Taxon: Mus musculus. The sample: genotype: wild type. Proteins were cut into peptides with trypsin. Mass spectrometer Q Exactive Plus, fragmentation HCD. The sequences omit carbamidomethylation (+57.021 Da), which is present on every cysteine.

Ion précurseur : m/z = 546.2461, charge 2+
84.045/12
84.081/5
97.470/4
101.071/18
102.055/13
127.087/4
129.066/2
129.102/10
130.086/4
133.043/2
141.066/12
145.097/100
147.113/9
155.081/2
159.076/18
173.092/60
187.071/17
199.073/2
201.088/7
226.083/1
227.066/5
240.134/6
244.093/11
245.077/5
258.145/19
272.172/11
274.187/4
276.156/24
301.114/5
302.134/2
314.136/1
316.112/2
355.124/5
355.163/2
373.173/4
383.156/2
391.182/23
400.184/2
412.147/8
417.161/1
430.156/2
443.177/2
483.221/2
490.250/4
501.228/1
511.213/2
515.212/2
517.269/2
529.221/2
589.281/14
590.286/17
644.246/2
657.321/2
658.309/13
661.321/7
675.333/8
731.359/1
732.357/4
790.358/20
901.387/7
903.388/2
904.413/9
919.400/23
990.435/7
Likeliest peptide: TAEDQGVDEK
Conf.: 99%
Molecular formula: C43H70N12O21; Precursor error: -0.2 ppm; Intensity explained: 70%; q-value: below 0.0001; Source protein: Guanine nucleotide-binding protein G(olf) subunit alpha (Gnal, Q8CGK7); Location: 10-19; Taxon: Mus musculus; Observed mass: 1090.478 Da
Peak identities:
- imm(E-H2O), 84.045
- imm(K-NH3), 84.081
- imm(Q), 101.071
- imm(E), 102.055
- y(1)-H2O, 129.102
- y(1)-NH3, 130.086
- a(2), 145.097
- y(1), 147.113
- b(2)-H2O, 155.081
- b(2), 173.092
- internal AE, 201.088
- internal ED-H2O, 227.066
- internal ED, 245.077
- y(2)-H2O, 258.145
- y(2), 276.156
- internal DQG, 301.114
- b(3), 302.134
- internal AED, 316.112
- y(3)-H2O, 373.173
- y(3), 391.182
- internal DQGV, 400.184
- b(4), 417.161
- y(4), 490.250
- y(6)-H2O, 657.321
- y(6)-NH3, 658.309
- y(6), 675.333
- y(7), 790.358
- y(8)-H2O, 901.387
- y(8), 919.400
- y(9), 990.435
Probably mixed in: GEGDAAPSEEK [z=2] - b(2) 187.071, b(3) 244.093, b(5) 430.156, y(5) 589.281, y(7) 731.359